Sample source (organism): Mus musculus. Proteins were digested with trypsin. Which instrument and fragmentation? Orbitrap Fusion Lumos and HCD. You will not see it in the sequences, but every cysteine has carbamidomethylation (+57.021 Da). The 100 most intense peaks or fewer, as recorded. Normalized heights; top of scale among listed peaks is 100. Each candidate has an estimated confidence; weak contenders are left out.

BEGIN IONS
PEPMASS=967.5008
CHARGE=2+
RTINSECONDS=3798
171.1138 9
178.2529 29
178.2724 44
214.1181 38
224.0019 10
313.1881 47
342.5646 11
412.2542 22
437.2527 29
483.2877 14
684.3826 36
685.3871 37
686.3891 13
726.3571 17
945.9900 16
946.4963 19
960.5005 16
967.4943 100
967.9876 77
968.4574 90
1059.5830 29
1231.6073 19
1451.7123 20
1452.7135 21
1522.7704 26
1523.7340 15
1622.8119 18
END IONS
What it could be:
1) [Carbamyl]-VAVVAGYGDVGKGCAQALR	very weak
Marked peaks: [(967.4943, "p++"), (967.9876, "p++ iso1"), (313.1881, "b(3)+"), (214.1181, "b(2)+"), (1059.5830, "y(10)+"), (1522.7704, "y(15)+"), (412.2542, "b(4)+"), (1452.7135, "y(14)+ iso1"), (1451.7123, "y(14)+"), (1231.6073, "y(12)+"), (726.3571, "y(14)++"), (960.5005, "y(9)+"), (483.2877, "b(5)+"), (171.1138, "internal AV")]